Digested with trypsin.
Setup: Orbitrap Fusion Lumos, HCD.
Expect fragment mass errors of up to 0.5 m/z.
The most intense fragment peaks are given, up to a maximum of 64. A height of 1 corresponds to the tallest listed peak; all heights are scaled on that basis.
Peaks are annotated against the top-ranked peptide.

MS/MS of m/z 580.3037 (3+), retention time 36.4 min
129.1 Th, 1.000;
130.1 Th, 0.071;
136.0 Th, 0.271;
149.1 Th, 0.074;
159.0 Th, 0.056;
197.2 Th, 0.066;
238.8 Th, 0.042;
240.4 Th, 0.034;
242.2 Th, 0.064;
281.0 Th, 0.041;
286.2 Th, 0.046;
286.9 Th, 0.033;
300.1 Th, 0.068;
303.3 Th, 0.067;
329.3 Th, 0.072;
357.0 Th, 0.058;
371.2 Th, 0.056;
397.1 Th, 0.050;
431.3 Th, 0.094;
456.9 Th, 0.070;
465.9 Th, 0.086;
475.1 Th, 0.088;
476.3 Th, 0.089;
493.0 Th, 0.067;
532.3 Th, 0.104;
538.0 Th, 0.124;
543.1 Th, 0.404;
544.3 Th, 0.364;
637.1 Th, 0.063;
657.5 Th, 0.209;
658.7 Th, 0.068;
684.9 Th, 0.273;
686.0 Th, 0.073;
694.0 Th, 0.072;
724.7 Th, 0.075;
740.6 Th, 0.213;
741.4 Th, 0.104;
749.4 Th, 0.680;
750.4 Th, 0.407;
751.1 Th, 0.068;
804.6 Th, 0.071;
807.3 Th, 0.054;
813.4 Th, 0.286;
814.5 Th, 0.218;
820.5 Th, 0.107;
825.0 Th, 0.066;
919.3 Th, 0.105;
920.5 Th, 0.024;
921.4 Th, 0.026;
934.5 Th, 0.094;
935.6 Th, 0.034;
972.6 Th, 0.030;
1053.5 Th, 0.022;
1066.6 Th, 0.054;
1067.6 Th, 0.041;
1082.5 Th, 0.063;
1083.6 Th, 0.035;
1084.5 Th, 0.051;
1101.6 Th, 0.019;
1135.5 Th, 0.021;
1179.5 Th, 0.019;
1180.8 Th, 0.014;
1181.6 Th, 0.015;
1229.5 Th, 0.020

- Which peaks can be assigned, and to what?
  303.3 (y2), 431.3 (y3), 544.3 (y4), 657.5 (y5), 329.3 (y5++), 820.5 (y6), 934.5 (y7), 684.9 (y11++), 749.4 (y12++), 813.4 (y13++), 543.1 (y13+++), 242.2 (b2), 371.2 (b3), 919.3 (b8), 1082.5 (b9), 129.1 (y1-H2O), 286.2 (y2-NH3), 740.6 (y12-H2O++), 136.0 (imm(Y)), 935.6 (y7 isotope), 1083.6 (b9 isotope)

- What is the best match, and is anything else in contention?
  IKEGMDMNYIIQRK (99%)

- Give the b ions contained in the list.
  b2, b3, b8 and b9.

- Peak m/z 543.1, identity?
  m/z 543.1 is labelled y13+++, which refers to the last 13 residues (KEGMDMNYIIQRK), charge 3+.

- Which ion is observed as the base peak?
  At m/z 129.1 the ion is y1-H2O, which denotes the last residue (K), charge 1+ after loss of water.

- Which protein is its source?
  SAP30-binding protein (Sap30bp, Q02614), residues 143 to 156.